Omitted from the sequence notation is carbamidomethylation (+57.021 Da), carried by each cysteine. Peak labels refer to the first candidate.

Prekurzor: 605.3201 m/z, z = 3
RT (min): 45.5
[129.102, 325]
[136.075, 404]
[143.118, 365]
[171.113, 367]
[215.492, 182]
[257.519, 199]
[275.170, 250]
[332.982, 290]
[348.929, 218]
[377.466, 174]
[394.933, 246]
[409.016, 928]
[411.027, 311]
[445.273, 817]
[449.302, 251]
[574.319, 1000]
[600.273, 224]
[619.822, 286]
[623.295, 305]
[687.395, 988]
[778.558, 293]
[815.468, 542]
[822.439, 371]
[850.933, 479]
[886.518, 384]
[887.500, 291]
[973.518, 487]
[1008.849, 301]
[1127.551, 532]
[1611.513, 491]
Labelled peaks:
mz,ion
129.102,y1-H2O
136.075,Y immonium
143.118,a2
171.113,b2
275.170,y2
445.273,y4
574.319,y5
619.822,y12++
687.395,y6
815.468,y8
822.439,y15++
850.933,y16++
973.518,y10
1127.551,b11
Sequences that fit:
- LGLYEHQSAGALEGLQK (0.99)
Mods: none | Share of listed intensity explained: 59% | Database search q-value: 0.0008 | Stretches of unproven order: L3-E5, H6-Q7, S8-A9, G10-A11, G14-L15, Q16-K17

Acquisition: Sample species: Paramecium tetraurelia. Proteolysis was carried out with trypsin. Instrument | timsTOF Pro 2.